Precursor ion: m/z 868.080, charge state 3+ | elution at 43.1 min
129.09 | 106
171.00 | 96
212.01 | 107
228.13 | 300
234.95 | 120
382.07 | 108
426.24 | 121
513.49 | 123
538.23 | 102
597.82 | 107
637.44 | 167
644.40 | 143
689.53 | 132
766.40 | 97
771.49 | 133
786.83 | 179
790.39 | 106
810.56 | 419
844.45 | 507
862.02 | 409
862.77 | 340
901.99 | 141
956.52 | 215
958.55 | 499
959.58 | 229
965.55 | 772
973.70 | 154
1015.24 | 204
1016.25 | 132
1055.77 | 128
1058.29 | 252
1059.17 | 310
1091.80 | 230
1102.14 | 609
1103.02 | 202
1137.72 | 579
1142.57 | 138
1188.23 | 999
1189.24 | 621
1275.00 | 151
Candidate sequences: {"VQTASSIEVGVEEPASSDSGDERPR": "strong"}
Mods: none | Formula: C105H172N32O45 | Calculated monoisotopic mass: 2601.2154 Da | Intensity explained: 45% | Bond coverage: 9 of 24 | From protein: Serine/threonine-protein kinase WNK2 (Wnk2, Q3UH66) | Organism: Mus musculus
Peak annotations:
b2 228.13
b4-H2O 382.07
y12^2+ 637.44
y14^2+ 766.40
y16^2+ 844.45
precursor-H2O^3+ 862.02
y18^2+ 958.55
y19^2+ 1015.24
y20^2+ 1058.29
y21^2+ 1102.14
y22^2+ 1137.72
y23^2+ 1188.23

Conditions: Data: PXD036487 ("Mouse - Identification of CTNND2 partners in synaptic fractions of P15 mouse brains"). In terms of species, the sample is from Mus musculus. Sample details: strain: Swiss; material: brain synaptic membrane fraction; time: postnatal day 15. Proteolytic enzyme: trypsin. Fragment spectra were generated by HCD and measured on Orbitrap Fusion. Expect fragment mass errors of up to 0.5 m/z.